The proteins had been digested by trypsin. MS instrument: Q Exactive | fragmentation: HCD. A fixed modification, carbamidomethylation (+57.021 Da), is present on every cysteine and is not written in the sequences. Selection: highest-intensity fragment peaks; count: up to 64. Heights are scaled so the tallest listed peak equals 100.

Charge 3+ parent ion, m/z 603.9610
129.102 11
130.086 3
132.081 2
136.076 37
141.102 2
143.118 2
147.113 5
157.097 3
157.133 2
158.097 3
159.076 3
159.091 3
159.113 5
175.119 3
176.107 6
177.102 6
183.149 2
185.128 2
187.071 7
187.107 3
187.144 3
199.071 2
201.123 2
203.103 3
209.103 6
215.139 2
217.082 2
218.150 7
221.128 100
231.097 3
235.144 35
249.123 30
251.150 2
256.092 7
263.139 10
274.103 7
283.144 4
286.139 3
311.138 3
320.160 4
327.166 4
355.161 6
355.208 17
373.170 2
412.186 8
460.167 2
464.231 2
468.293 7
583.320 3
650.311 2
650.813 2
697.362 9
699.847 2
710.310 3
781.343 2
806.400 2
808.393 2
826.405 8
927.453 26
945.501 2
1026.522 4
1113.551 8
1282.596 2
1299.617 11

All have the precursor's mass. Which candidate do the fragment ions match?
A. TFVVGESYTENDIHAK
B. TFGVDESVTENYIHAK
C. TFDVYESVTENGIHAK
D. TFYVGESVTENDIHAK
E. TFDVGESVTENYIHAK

D; TFYVGESVTENDIHAK.

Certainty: 99%
Assignments:
221.13 a2
136.08 Y immonium
235.14 internal-YV-CO
249.12 b2
927.45 y8
355.21 y3
1299.62 y12
129.10 y1-H2O
263.14 internal-YV
697.36 y6
826.41 y7
412.19 b3
1113.55 y10
218.15 y2
468.29 y4
274.10 internal-GES
187.07 internal-GE
256.09 internal-GES-H2O
209.10 internal-HA
159.11 internal-SV-CO
147.11 y1
1026.52 y9
283.14 internal-FY-CO
320.16 internal-YVG
286.14 internal-VGE
130.09 y1-NH3
187.11 internal-SV
159.08 internal-GE-CO
583.32 y5
157.10 internal-VG
311.14 internal-FY
231.10 internal-TE
203.10 internal-TE-CO
201.12 y2-NH3
373.17 internal-VGES
650.81 y12(2+) isotope
217.08 internal-ES
650.31 y12(2+)
808.39 y7-H2O
1282.60 y12-NH3
199.07 internal-ES-H2O
460.17 internal-TEND
464.23 y8(2+)
251.15 internal-IH
699.85 y13(2+)